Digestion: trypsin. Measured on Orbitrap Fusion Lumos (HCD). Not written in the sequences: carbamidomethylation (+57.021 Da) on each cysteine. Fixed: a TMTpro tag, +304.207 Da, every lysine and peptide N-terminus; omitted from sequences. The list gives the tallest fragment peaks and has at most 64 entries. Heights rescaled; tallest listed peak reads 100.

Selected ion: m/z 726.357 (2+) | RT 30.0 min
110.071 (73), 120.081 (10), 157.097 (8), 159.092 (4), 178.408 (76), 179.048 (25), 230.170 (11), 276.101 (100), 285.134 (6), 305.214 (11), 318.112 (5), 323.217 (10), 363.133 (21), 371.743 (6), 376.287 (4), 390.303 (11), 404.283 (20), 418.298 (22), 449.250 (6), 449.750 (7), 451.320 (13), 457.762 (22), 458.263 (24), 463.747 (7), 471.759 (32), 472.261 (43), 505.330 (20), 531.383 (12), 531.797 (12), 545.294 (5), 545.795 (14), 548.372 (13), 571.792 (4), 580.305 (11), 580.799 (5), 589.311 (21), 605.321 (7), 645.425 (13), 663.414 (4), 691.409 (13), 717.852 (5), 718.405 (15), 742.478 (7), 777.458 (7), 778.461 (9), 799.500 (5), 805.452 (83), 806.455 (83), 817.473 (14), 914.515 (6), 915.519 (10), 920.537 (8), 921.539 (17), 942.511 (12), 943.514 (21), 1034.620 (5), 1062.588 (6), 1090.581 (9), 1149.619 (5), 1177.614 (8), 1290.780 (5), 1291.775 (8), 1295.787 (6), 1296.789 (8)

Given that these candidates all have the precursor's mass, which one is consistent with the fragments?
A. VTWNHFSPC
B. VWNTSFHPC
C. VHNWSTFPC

A, peptide VTWNHFSPC. Compare the matched b and y ions: 10 for A, 4 for B and 3 for C.

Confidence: 0.99
Interpreted peaks: 179.048 [y1+] | 276.101 [y2+] | 363.133 [y3+] | 404.283 [b1+] | 505.330 [b2+] | 691.409 [b3+] | 805.452 [b4+] | 942.511 [b5+] | 471.759 [b5++] | 545.294 [b6++] | 376.287 [a1+] | 663.414 [a3+] | 777.458 [a4+] | 914.515 [a5+] | 285.134 [internal HF] | 110.071 [imm. H] | 120.081 [imm. F] | 159.092 [imm. W] | 305.214 [cleaved tag] | 806.455 [b4+ M+1]